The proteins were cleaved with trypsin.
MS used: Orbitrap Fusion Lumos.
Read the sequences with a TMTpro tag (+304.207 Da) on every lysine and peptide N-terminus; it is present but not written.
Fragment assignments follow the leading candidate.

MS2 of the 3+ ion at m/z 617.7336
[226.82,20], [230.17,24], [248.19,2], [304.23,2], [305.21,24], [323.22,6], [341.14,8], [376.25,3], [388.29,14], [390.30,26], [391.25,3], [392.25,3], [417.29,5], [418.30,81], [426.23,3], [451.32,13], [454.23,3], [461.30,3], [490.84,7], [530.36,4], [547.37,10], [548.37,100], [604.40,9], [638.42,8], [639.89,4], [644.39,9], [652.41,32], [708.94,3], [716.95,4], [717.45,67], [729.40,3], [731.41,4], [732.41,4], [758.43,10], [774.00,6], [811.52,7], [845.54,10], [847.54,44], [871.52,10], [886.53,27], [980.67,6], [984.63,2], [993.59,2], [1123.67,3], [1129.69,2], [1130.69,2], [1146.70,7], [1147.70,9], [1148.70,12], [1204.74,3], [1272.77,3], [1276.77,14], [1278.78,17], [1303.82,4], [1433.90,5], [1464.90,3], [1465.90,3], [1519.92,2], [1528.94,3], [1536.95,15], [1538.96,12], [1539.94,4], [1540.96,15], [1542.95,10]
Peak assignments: 451.32: y1 +K, 548.37: y2 +P, 980.67: y3 +K, 490.84: y3++, 604.40: y5++ +NL, 1433.90: y7 +PE, 717.45: y7++, 418.30: b1 +L, 644.39: b3 +PE, 758.43: b4 +N, 871.52: b5 +L, 1303.82: b6 +K, 652.41: b6++, 708.94: y7-NH3++, 390.30: a1, 341.14: internal PEN, 454.23: internal PENL, 886.53: internal PENLK, 305.21: intact tag
Sequences that fit: {"LPENLKPK": "99%"}
Modified residues: only the fixed ones
Theoretical neutral mass: 1850.1811 Da
Precursor error: -1.2 ppm
Bond coverage: 6 of 7